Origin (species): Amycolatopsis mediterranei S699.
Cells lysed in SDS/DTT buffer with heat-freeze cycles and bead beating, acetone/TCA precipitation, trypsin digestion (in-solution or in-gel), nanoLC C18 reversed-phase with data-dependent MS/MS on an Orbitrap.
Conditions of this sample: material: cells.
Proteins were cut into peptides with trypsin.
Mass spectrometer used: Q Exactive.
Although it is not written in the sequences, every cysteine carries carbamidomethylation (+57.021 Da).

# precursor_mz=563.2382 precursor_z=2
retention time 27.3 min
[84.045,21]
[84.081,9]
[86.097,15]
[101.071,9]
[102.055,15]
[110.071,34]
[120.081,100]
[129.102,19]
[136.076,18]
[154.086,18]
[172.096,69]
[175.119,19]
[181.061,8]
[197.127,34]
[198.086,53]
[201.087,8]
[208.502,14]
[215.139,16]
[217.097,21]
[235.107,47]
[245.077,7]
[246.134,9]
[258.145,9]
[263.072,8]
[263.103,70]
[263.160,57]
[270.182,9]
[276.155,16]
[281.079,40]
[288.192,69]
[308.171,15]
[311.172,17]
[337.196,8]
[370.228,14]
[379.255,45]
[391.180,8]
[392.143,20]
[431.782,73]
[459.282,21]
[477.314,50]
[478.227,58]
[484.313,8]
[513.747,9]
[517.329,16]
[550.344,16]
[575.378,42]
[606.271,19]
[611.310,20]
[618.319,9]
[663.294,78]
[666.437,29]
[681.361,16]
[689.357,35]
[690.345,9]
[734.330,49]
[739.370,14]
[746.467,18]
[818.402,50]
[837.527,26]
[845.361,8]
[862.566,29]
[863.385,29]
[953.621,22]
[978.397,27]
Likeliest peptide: FDEAGGASDEK [very strong, 99%]
Mods: none | Molecular formula: C46H68N12O21 | Explained intensity: 29% | Neutral mass: 1124.462 Da | Residues whose order the peaks leave open: G6-S8, E10-K11
Peak identities: imm. E-H2O = 84.045, imm. K-NH3 = 84.081, imm. E = 102.055, imm. F = 120.081, y1-H2O = 129.102, a2 = 235.107, y2-H2O = 258.145, b2 = 263.103, y2 = 276.155, y3 = 391.180, b3 = 392.143, y6 = 606.271, y7 = 663.294, y8 = 734.330, y9-H2O = 845.361, y10 = 978.397